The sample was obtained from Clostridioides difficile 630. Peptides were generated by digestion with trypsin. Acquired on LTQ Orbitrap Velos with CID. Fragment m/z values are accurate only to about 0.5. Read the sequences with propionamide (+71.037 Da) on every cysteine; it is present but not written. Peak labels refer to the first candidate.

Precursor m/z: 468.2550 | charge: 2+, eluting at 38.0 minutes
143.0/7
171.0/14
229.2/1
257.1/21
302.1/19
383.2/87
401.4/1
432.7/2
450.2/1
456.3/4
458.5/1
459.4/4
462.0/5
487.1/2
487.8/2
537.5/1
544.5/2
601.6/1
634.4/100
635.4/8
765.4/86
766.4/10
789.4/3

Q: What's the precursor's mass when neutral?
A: The calculation (m/z − 1.00728) × 2 returns 934.495 Da.

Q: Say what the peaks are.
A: 634.4 = y(6) | 383.2 = y(7)^2 | 765.4 = y(7) | 302.1 = b(3) | 171.0 = b(2) | 766.4 = y(7)+i | 635.4 = y(6)+i | 143.0 = a(2) | 459.4 = p-18^2 | 789.4 = b(8)

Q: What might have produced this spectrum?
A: AVMPYGGIK - very strong

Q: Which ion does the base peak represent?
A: The signal at m/z 634.4 is annotated y(6): the last 6 residues (PYGGIK), charge 1+.

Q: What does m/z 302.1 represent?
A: The ion b(3) gives the peak at m/z 302.1; it corresponds to the first 3 residues (AVM), charge 1+.

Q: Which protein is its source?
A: Formate acetyltransferase (plfB, Q189V5), residues 101 to 109.

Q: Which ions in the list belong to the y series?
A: y6 and y7.